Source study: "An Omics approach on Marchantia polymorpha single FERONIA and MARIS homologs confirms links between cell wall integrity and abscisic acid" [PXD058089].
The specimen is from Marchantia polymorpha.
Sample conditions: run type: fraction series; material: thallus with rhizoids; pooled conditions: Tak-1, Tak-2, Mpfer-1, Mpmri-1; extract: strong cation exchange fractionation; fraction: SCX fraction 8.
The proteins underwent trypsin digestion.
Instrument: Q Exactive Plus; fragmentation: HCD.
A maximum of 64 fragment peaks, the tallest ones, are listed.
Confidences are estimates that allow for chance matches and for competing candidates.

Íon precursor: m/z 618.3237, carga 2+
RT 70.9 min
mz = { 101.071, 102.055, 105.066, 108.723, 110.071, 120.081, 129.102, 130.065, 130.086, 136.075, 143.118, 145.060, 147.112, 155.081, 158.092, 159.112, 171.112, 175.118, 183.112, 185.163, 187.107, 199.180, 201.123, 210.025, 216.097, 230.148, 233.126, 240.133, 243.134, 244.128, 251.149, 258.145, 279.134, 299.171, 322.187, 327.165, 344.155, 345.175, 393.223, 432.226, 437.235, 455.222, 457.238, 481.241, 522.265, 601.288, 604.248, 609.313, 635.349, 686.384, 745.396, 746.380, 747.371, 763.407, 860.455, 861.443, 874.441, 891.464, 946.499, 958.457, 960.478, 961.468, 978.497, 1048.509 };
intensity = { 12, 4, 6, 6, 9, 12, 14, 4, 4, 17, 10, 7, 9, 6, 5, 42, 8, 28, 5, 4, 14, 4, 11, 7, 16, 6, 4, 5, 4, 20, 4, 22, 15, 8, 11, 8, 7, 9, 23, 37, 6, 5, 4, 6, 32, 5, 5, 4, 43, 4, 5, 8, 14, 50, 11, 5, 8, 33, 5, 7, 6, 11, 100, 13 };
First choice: SGISQQLEAFR (confidence 99%)
Modifications: none
Calculated mass: 1234.6306 Da
Intensity explained: 64%
Backbone bonds with an ion: 9 of 10
Residues the ladder does not order: S1-G2
Marked peaks:
- y1, 175.118
- y2, 322.187
- y3, 393.223
- y4, 522.265
- y5, 635.349
- y6, 763.407
- y7, 891.464
- y8, 978.497
- b2, 145.060
- b3, 258.145
- b4, 345.175
- b6, 601.288
- y1-NH3, 158.092
- y6-H2O, 745.396
- y6-NH3, 746.380
- y7-NH3, 874.441
- y7-H2O^2+, 437.235
- y8-H2O, 960.478
- y8-NH3, 961.468
- y8-NH3^2+, 481.241
- b3-H2O, 240.133
- b4-H2O, 327.165
- b5-H2O, 455.222
- a3, 230.148
- precursor-H2O^2+, 609.313
- internal-GI-CO, 143.118
- internal-GI, 171.112
- internal-IS-H2O, 183.112
- internal-IS, 201.123
- internal-SQ, 216.097
- internal-LE, 243.134
- internal-SQQ, 344.155
- internal-ISQQ, 457.238
- imm Q, 101.071
- imm E, 102.055
- imm F, 120.081